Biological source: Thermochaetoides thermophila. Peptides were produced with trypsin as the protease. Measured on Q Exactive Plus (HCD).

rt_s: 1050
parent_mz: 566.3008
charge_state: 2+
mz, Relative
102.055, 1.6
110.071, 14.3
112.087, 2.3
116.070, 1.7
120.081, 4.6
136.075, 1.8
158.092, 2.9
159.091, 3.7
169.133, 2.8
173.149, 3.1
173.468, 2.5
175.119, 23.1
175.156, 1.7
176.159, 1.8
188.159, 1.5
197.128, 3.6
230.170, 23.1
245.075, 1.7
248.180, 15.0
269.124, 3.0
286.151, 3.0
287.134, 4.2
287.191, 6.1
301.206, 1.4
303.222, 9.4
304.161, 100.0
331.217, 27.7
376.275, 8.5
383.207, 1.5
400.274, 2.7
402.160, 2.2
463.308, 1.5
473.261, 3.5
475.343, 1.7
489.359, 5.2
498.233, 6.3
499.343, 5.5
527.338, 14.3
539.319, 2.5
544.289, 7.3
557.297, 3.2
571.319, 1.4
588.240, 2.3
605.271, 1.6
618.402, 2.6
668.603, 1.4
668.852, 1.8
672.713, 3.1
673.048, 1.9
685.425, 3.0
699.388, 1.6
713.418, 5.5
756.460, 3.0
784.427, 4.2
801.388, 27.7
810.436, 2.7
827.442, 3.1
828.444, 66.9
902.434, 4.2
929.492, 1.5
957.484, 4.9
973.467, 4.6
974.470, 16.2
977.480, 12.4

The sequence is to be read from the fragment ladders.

Precursor (2+) at m/z 566.3008: neutral mass 1130.587 Da.

y series, C-terminal residue first, counted from water plus a proton (19.018):
y1 175.119: +156.101 = R
y2 304.161: +129.042 = E
y4 605.271: +301.110 = a gap that could be D + W
y6 801.388: +196.117 = a gap that could be P + V
Final y -> MH+: 330.21 = T with the terminal +229.16

b ladder as read from the N-terminus, with a proton (1.007) as the base:
b1 331.217: +330.210 = T with the terminal +229.16
b3 527.338: +196.121 = a gap that could be P + V
b4 713.418: +186.080 = W
b5 828.444: +115.026 = D
b6 957.484: +129.040 = E
The last b ion falls 156.10 short of MH+ minus water, which corresponds to R

Sequence with mass gaps: [+229.1629]-T(196.121 Da)WDER.

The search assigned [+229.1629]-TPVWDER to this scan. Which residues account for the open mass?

PV accounts for the 196.121 gap (calc. 196.121).
Whole peptide: calculated 1130.592 Da, measured 1130.587.

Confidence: 98%
Peak identities:
y1+ 175.119
y2+ 304.161
y4+ 605.271
y6+ 801.388
b1+ 331.217
b3+ 527.338
b4+ 713.418
b5+ 828.444
b6+ 957.484
y1-NH3+ 158.092
y2-H2O+ 286.151
y2-NH3+ 287.134
y3-NH3+ 402.160
y4-NH3+ 588.240
b5-H2O+ 810.436
a1+ 303.222
a2+ 400.274
a3+ 499.343
a4+ 685.425
a6+ 929.492
p-H2O++ 557.297
int PV-CO 169.133
int PV 197.128
int DE 245.075
int PVW 383.207
int PVWD 498.233
imm. E 102.055
imm. R-NH3 112.087
imm. W 159.091
intact tag 230.170